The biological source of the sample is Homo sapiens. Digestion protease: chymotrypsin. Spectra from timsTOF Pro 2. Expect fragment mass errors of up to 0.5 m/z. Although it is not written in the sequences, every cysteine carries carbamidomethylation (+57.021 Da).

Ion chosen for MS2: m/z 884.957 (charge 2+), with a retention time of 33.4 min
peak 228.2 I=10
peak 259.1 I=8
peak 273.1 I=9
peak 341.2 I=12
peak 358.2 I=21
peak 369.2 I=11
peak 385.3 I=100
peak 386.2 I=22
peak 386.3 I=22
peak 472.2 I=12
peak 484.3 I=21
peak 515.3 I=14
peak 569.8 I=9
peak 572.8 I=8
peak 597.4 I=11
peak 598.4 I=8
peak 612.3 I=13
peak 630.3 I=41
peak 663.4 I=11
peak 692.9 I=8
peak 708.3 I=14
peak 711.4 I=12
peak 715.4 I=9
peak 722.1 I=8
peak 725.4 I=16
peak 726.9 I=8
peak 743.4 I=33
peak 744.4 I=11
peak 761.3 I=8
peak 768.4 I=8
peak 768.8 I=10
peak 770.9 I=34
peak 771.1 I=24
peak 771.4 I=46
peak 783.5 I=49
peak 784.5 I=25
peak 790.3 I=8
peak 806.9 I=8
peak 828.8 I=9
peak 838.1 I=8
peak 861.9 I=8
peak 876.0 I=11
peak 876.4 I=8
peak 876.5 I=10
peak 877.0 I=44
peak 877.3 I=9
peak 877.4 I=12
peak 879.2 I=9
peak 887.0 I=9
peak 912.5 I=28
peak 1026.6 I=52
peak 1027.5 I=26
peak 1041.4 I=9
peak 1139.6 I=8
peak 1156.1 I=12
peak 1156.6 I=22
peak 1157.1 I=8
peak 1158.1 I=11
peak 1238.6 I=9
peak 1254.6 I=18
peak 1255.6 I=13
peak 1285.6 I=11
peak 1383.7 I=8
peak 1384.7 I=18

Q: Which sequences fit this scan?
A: SANIEDINEADLVRPL, probability 99%

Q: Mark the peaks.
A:
y3: 385.3
y4: 484.3
y5: 597.4
y7: 783.5
y8: 912.5
y9: 1026.6
y10: 1139.6
y11: 1254.6
y12: 1383.7
b3: 273.1
b4: 386.2
b5: 515.3
b6: 630.3
b7: 743.4
b12: 1285.6
b13: 1384.7
b14++: 770.9
b4-NH3: 369.2
b6-H2O: 612.3
b7-H2O: 725.4
a4: 358.2
a7: 715.4
parent-H2O++: 876.0
b7 isotope: 744.4
y7 isotope: 784.5
y9 isotope: 1027.5
y11 isotope: 1255.6

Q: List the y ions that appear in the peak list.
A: y3, y4, y5, y7, y8, y9, y10, y11 and y12.

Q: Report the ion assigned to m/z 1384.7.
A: Ion: b13. m/z: 1384.7. Corresponds to the first 13 residues (SANIEDINEADLV), charge 1+.

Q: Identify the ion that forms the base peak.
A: That's y3 at m/z 385.3, in other words the last 3 residues (RPL), charge 1+.